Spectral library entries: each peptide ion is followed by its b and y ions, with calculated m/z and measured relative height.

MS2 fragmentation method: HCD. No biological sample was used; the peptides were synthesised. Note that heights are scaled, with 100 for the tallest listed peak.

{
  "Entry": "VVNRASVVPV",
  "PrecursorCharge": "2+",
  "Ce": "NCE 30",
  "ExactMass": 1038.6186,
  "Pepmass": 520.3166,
  "moz": [215.139, 314.207, 363.716, 627.357, 726.426, 825.494, 841.489],
  "rel": [100, 3, 2, 4, 20, 77, 2],
  "annotation": ["y2", "y3", "b7^2", "b6", "b7", "b8", "y8"]
}

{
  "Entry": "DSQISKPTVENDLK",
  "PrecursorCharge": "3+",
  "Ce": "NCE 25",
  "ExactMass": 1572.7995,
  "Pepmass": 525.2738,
  "moz": [147.113, 203.066, 260.197, 331.125, 359.193, 444.209, 458.243, 489.267, 522.290, 531.241, 565.806, 600.299, 618.309, 622.348, 686.378, 717.378, 729.894, 818.425, 857.436, 915.478],
  "rel": [3, 16, 16, 19, 2, 8, 18, 4, 13, 2, 69, 1, 12, 100, 36, 5, 1, 2, 1, 26],
  "annotation": ["y1", "b2", "y2", "b3", "y6^2", "b4", "y8^2", "y4", "y9^2", "b5", "y10^2", "b11^2", "y5", "y11^2", "y12^2", "y6", "y13^2", "y7", "b8", "y8"]
}

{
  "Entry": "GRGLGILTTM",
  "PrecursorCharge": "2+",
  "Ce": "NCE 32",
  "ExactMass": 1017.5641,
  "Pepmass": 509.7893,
  "moz": [150.058, 214.130, 251.106, 352.154, 384.235, 384.740, 435.264, 441.257, 554.341, 667.425, 768.473, 869.520],
  "rel": [52, 2, 84, 7, 4, 7, 2, 9, 68, 100, 62, 20],
  "annotation": ["y1", "b2", "y2", "y3", "b4", "b8^2", "b9^2", "b5", "b6", "b7", "b8", "b9"]
}

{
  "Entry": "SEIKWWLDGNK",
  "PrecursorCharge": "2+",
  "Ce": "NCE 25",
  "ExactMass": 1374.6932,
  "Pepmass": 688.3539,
  "moz": [147.113, 217.082, 261.156, 318.177, 330.166, 433.204, 458.261, 523.775, 546.288, 580.317, 644.340, 644.838, 732.367, 830.420, 918.447, 943.504, 1046.542, 1058.531, 1159.626, 1229.595],
  "rel": [10, 43, 5, 47, 26, 21, 11, 27, 20, 81, 26, 4, 47, 11, 100, 10, 33, 24, 9, 5],
  "annotation": ["y1", "b2", "y2", "y3", "b3", "y4", "b4", "y8^2", "y5", "y9^2", "b5", "y10^2", "y6", "b6", "y7", "b7", "y8", "b8", "y9", "b10"]
}

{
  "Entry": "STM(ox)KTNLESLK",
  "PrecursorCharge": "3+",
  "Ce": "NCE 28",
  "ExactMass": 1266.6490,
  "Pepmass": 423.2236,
  "moz": [147.113, 189.087, 260.197, 295.181, 336.122, 340.158, 347.229, 461.221, 464.217, 466.774, 476.271, 540.292, 565.265, 589.356, 590.816, 679.308, 703.398, 792.392, 804.446, 921.435, 932.541],
  "rel": [39, 28, 11, 7, 1, 4, 46, 3, 3, 20, 61, 100, 6, 28, 35, 12, 19, 3, 42, 2, 15],
  "annotation": ["y1", "b2", "y2", "y5^2", "b3", "b6^2", "y3", "b8^2", "b4", "y8^2", "y4", "y9^2", "b5", "y5", "y10^2", "b6", "y6", "b7", "y7", "b8", "y8"]
}

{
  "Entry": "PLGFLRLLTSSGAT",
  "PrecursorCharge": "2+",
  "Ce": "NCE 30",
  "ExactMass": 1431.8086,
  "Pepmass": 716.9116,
  "moz": [120.066, 191.103, 211.144, 248.124, 268.166, 335.156, 399.255, 415.234, 422.188, 455.797, 506.321, 523.236, 528.318, 549.837, 593.353, 621.864, 636.320, 657.382, 668.385, 684.419, 749.404, 797.503, 905.505, 910.587, 1011.635, 1018.589, 1098.667, 1165.658, 1185.699, 1222.679, 1242.720, 1313.758, 1335.763],
  "rel": [62, 37, 86, 6, 39, 18, 9, 22, 16, 17, 24, 17, 8, 20, 19, 61, 3, 33, 1, 21, 1, 18, 17, 72, 37, 22, 27, 10, 24, 100, 53, 23, 27],
  "annotation": ["y1", "y2", "b2", "y3", "b3", "y4", "b7^2", "b4", "y5", "b8^2", "b9^2", "y6", "b5", "b10^2", "b11^2", "b12^2", "y7", "b13^2", "y13^2", "b6", "y8", "b7", "y9", "b8", "b9", "y10", "b10", "y11", "b11", "y12", "b12", "b13", "y13"]
}

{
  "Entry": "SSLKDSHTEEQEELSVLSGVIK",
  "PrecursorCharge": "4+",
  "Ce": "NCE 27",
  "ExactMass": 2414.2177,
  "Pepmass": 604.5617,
  "moz": [147.113, 175.071, 260.197, 308.705, 358.239, 359.265, 401.755, 416.287, 457.872, 493.233, 500.886, 503.319, 531.277, 557.754, 567.592, 616.403, 621.784, 686.305, 715.471, 719.350, 750.826, 755.368, 802.503, 807.368, 850.884, 900.418, 915.587, 985.458, 1114.501],
  "rel": [7, 2, 8, 6, 5, 2, 2, 11, 5, 2, 4, 43, 3, 8, 10, 86, 25, 49, 33, 5, 100, 5, 58, 19, 19, 5, 10, 3, 2],
  "annotation": ["y1", "b2", "y2", "y6^2", "y7^2", "y3", "y8^2", "y4", "b12^3", "b9^2", "b13^3", "y5", "b5", "b10^2", "b15^3", "y6", "b11^2", "b12^2", "y7", "b20^3", "b13^2", "b7", "y8", "b14^2", "b15^2", "b16^2", "y9", "b9", "b10"]
}

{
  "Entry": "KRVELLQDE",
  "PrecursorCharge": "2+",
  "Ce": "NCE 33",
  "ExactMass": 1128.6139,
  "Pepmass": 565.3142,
  "moz": [148.060, 263.087, 285.203, 313.703, 370.245, 384.272, 391.146, 434.274, 491.788, 513.314, 626.398, 739.482, 867.541, 982.568, 1001.526],
  "rel": [30, 44, 7, 9, 16, 3, 10, 12, 37, 34, 70, 100, 63, 18, 5],
  "annotation": ["y1", "y2", "b2", "b5^2", "b6^2", "b3", "y3", "b7^2", "b8^2", "b4", "b5", "b6", "b7", "b8", "y8"]
}

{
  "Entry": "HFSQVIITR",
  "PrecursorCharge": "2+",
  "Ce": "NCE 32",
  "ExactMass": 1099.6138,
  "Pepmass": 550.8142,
  "moz": [175.119, 276.167, 285.135, 372.167, 389.251, 500.225, 502.335, 599.294, 601.403, 712.378, 729.462, 816.494, 825.462, 963.562],
  "rel": [15, 3, 64, 4, 5, 3, 9, 4, 9, 3, 12, 100, 2, 55],
  "annotation": ["y1", "y2", "b2", "b3", "y3", "b4", "y4", "b5", "y5", "b6", "y6", "y7", "b7", "y8"]
}

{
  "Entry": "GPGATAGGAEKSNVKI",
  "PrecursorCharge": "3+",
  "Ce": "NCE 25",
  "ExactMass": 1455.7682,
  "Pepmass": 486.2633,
  "moz": [132.102, 155.081, 212.103, 260.197, 283.140, 344.721, 384.188, 455.225, 473.272, 501.783, 537.301, 549.762, 560.340, 587.825, 599.297, 623.344, 651.854, 663.344, 688.435, 817.478, 1002.558],
  "rel": [3, 20, 11, 8, 15, 1, 3, 2, 1, 10, 16, 2, 3, 51, 3, 14, 100, 2, 2, 1, 3],
  "annotation": ["y1", "b2", "b3", "y2", "b4", "y6^2", "b5", "b6", "y9^2", "y10^2", "y11^2", "b13^2", "y5", "y12^2", "b14^2", "y13^2", "y14^2", "b15^2", "y6", "y7", "y10"]
}

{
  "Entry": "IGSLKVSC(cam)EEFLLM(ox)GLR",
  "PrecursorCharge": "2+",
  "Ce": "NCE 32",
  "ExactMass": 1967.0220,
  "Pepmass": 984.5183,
  "moz": [171.113, 175.119, 258.145, 345.224, 371.229, 492.260, 499.324, 598.392, 605.344, 685.424, 718.428, 799.407, 845.455, 855.950, 865.496, 899.466, 927.976, 974.498, 994.539, 1103.540, 1123.582, 1250.609, 1283.612, 1363.693, 1370.644, 1469.713, 1476.777, 1597.808],
  "rel": [7, 17, 46, 15, 27, 12, 34, 85, 15, 20, 10, 37, 7, 12, 12, 7, 15, 7, 12, 5, 15, 5, 22, 7, 100, 46, 5, 7],
  "annotation": ["b2", "y1", "b3", "y3", "b4", "y4", "b5", "b6", "y5", "b7", "y6", "y13^2", "b8", "y14^2", "y7", "y15^2", "y16^2", "b9", "y8", "b10", "y9", "b11", "y10", "b12", "y11", "y12", "b13", "y13"]
}

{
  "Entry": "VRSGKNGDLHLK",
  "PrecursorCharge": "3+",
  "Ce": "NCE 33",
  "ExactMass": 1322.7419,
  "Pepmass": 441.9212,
  "moz": [147.113, 256.177, 260.197, 321.688, 341.698, 350.198, 397.256, 398.719, 400.230, 407.712, 464.254, 510.340, 528.325, 532.783, 534.793, 589.325, 682.388, 796.431, 814.417, 927.501],
  "rel": [60, 9, 24, 20, 4, 3, 16, 4, 22, 17, 7, 11, 43, 100, 4, 15, 32, 7, 19, 8],
  "annotation": ["y1", "b2", "y2", "b6^2", "y6^2", "b7^2", "y3", "y7^2", "b4", "b8^2", "b9^2", "y4", "b5", "b10^2", "y10^2", "b11^2", "y6", "y7", "b8", "b9"]
}

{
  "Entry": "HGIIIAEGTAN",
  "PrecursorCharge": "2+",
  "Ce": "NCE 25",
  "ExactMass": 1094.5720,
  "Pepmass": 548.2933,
  "moz": [133.061, 195.088, 204.098, 303.192, 305.146, 308.172, 362.167, 367.713, 396.224, 421.256, 446.748, 482.267, 491.210, 534.340, 562.247, 605.377, 675.331, 734.420, 791.441, 892.489, 963.526],
  "rel": [100, 3, 58, 4, 6, 6, 14, 18, 17, 19, 29, 4, 11, 33, 10, 37, 3, 36, 21, 44, 42],
  "annotation": ["y1", "b2", "y2", "b6^2", "y3", "b3", "y4", "b7^2", "b8^2", "b4", "b9^2", "b10^2", "y5", "b5", "y6", "b6", "y7", "b7", "b8", "b9", "b10"]
}